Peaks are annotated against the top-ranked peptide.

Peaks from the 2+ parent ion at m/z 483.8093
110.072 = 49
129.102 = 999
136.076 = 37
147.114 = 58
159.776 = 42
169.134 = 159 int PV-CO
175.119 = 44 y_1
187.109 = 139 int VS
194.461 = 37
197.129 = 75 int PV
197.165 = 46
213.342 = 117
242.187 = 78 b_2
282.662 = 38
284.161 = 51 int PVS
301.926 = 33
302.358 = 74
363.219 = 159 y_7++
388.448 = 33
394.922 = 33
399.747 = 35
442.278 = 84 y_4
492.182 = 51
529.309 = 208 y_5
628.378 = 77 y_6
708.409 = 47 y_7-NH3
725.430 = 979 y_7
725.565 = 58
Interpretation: LKPVSPGLR, 99%
Modifications: none
Chemical formula: C44H79N13O11
Theoretical neutral mass: 965.6022 Da
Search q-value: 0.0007
Neutral mass: 965.604 Da
Order taken from the database: L1-K2, P6-L8

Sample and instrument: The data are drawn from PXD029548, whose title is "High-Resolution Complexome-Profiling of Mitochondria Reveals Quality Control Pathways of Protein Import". The sample is from Saccharomyces cerevisiae. Sample conditions: material: isolated mitochondria; extract: digitonin-solubilised protein complexes, blue native gel slice; fraction: gel slice 113. The proteins underwent trypsin digestion. Instrument | Orbitrap Exploris 480.